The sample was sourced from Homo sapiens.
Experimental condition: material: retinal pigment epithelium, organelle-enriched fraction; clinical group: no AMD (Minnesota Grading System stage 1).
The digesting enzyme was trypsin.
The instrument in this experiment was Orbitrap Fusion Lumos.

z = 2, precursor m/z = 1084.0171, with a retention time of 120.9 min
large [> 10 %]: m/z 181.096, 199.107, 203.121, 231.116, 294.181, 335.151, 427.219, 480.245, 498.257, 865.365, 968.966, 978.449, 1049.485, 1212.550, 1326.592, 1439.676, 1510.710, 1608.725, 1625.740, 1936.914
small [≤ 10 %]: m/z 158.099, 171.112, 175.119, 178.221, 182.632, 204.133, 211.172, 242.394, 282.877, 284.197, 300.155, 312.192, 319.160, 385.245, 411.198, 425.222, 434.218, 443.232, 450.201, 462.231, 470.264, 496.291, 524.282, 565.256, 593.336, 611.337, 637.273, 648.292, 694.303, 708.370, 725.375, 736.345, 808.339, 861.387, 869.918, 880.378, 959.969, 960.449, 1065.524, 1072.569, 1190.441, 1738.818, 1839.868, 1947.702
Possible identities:
* MVPTIN[Deamidated]AINYALGNEMVC[Carbamidomethyl]R (confidence 99%)
PTMs: deamidation on N6 and carbamidomethylation on C18
Formula: C92H151N25O29S3
Monoisotopic mass: 2166.0272 Da
Protein: RPE-retinal G protein-coupled receptor (RGR, P47804)
Protein's organism: Homo sapiens
Precursor neutral mass: 2166.020 Da
Residues the ladder does not order: M1-V2
Annotated peaks:
1625.740 y(14)
1326.592 y(11)
1439.676 y(12)
865.365 y(7)
1049.485 y(9)
1510.710 y(13)
978.449 y(8)
1212.550 y(10)
181.096 int PT-H2O
199.107 int PT
294.181 int PTI-H2O
968.966 y(17)^2+
427.219 int PTIN[Deamidated]
498.257 int PTIN[Deamidated]A
203.121 a(2)
1608.725 y(14)-NH3
335.151 y(2)
231.116 b(2)
1936.914 y(17)
1738.818 y(15)
1839.868 y(16)
171.112 int LG
611.337 int PTIN[Deamidated]AI
565.256 y(4)
869.918 y(15)^2+
312.192 int PTI
434.218 y(3)
959.969 y(17)-H2O^2+
300.155 int IN[Deamidated]A
694.303 y(5)
175.119 y(1)
808.339 y(6)